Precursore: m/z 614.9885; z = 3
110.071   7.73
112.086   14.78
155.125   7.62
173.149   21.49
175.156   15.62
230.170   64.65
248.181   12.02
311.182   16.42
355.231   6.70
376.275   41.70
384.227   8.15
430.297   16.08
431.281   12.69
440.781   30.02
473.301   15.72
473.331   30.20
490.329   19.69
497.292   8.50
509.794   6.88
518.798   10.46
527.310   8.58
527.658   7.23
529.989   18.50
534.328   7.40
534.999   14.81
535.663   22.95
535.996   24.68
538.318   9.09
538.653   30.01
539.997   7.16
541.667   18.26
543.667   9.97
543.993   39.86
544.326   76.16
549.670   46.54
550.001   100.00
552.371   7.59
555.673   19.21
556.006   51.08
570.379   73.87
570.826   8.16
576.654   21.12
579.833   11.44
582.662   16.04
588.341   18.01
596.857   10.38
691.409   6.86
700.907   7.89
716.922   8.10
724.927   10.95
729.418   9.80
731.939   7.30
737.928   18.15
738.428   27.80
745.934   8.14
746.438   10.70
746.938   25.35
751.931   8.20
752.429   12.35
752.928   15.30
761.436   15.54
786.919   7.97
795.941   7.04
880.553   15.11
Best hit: [TMT6plex]-SRS[Phospho]RS[Phospho]PGRPPK[TMT6plex]
Assignment confidence: tentative
Other candidates: [TMT6plex]-S[Phospho]RSRS[Phospho]PGRPPK[TMT6plex], tentative; [TMT6plex]-S[Phospho]RS[Phospho]RSPGRPPK[TMT6plex], speculative
Same sequence; the site is what is uncertain.
Source protein: Delta(14)-sterol reductase LBR (LBR, Q14739)
Protein positions: 82-92
Neutral mass: 1841.944 Da
Peaks accounted for, taking the likeliest candidate: {"112.086": "immonium R-NH3", "230.170": "cleaved tag", "355.231": "y4-NH3(2+)", "376.275": "y1", "440.781": "y6(2+)", "473.301": "b2", "473.331": "y2", "552.371": "y3-H2O", "570.379": "y3", "880.553": "y6"}

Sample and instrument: The biological source of the sample is Homo sapiens. Experimental condition: material: biliary tract cancer cells; strain: KKU-100; time: 15 min; extract: Fe(III)-IMAC phosphopeptide enrichment. The digesting enzyme was trypsin. Run on Q Exactive.